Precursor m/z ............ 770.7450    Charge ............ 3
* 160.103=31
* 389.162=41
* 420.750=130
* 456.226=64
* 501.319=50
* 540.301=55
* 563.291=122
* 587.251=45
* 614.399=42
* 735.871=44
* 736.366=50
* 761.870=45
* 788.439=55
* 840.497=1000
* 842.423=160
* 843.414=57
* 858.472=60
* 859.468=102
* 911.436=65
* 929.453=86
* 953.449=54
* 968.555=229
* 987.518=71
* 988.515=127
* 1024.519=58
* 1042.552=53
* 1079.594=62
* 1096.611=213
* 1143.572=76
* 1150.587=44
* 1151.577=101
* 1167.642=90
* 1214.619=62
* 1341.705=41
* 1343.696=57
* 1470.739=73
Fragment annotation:
ion	m/z
y4	501.319
y5	614.399
y7	840.497
y7^2	420.750
y8	968.555
y9	1096.611
y10	1167.642
b8	842.423
b9	929.453
b11	1143.572
b12	1214.619
b14	1470.739
b14^2	735.871
y9-NH3	1079.594
y9-NH3^2	540.301
b9-H2O	911.436
b9-H2O^2	456.226
b10-H2O	1024.519
b11-H2O^2	563.291
b14^2 isotope	736.366
Ranked matches:
- FHTQTAGVSLTAQQPELNIVR: 90%
Elemental formula: C101H164N30O32
Monoisotopic mass: 2309.2128 Da
Error: +0.2 ppm
Share of listed intensity explained: 73%
Bond coverage: 8 of 20
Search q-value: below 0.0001
Species: Ferrimicrobium acidiphilum
Precursor neutral mass: 2309.213 Da

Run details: Organism(s): Ferrimicrobium acidiphilum DSM 19497. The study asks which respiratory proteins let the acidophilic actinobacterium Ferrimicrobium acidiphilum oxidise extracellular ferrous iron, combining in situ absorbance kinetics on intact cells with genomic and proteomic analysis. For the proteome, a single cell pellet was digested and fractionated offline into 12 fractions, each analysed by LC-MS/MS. Conditions of this sample: strain: DSM 19497; material: cells. Digestion: trypsin. For these measurements the instrument was Orbitrap Fusion and fragmentation was done by HCD.